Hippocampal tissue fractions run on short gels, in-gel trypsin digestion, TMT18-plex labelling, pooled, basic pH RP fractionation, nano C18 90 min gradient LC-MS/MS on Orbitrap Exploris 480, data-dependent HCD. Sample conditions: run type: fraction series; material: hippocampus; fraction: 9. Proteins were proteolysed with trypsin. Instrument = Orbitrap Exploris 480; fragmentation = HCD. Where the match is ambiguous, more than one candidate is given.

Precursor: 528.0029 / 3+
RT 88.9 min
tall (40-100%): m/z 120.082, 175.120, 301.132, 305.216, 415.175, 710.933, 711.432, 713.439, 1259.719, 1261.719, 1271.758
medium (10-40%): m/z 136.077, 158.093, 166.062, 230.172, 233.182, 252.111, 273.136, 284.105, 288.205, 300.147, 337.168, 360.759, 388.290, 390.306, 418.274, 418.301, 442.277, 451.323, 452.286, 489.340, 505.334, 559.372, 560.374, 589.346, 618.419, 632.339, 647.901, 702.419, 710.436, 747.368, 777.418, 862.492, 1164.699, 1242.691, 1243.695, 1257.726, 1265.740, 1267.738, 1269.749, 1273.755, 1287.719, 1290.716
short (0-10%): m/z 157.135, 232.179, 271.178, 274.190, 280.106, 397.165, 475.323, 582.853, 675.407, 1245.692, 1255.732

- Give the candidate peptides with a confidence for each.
  (tmtpro)-LSIEDK(tmtpro)IR
Certainty: 99%
Could also be: none

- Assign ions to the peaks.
  158.093: y1-NH3
175.120: y1
271.178: y2-NH3
288.205: y2
305.216: intact tag
360.759: y3++
390.306: a1
418.274: y4++
418.301: b1
505.334: b2
582.853: y7++
618.419: b3
647.901: b6++
862.492: b5
1164.699: y7

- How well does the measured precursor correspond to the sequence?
  m/z calculated: 527.9988. Resulting error: +7.7 ppm.